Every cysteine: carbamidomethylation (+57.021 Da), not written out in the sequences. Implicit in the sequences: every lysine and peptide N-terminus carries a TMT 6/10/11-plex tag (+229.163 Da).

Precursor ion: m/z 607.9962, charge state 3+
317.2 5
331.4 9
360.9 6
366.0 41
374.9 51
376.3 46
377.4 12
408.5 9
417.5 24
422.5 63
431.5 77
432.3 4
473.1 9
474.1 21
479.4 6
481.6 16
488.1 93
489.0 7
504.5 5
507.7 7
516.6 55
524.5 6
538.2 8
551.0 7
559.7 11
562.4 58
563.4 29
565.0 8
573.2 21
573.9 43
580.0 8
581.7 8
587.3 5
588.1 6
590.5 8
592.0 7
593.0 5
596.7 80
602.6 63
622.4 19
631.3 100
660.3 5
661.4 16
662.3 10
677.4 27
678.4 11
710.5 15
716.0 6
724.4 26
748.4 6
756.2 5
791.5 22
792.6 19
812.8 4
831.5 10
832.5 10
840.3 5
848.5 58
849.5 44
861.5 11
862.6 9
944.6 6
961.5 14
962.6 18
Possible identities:
1. MYHSLLGNDWK, 99%
PTMs: only the fixed ones
Monoisotopic mass: 1820.9649 Da
Precursor mass error: +1.0 ppm
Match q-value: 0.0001
Species: Homo sapiens
Observed mass: 1820.967 Da
Annotated peaks:
376.3,y_1 +K
562.4,y_2 +W
677.4,y_3 +D
791.5,y_4 +N
848.5,y_5 +G
961.5,y_6 +L
481.6,y_6^2+
538.2,y_7^2+ +L
581.7,y_8^2+ +S
661.4,b_3 +MYH
331.4,b_3^2+
748.4,b_4 +S
374.9,b_4^2+
861.5,b_5 +L
431.5,b_5^2+
516.6,b_7^2+ +LG
573.2,b_8^2+ +N
631.3,b_9^2+ +D
488.1,b_6^2+ or y_10^3+
377.4,y_1 isotope
563.4,y_2 isotope
678.4,y_3 isotope

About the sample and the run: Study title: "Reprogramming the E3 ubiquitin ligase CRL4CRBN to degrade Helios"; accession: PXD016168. Species sampled: Homo sapiens. The sample: run type: fraction series; strain: Jurkat; material: cells; health: T-cell acute lymphoblastic leukemia cell line; time: 4 hours; tmt channels: vehicle (DMSO) x3, ALV1 1 µM, ALV2 1 µM; fraction: 12. The proteins were cleaved with trypsin. Fragmentation: CID; instrument: Orbitrap Fusion Lumos. The fragment scans are low resolution (about ±0.5 m/z).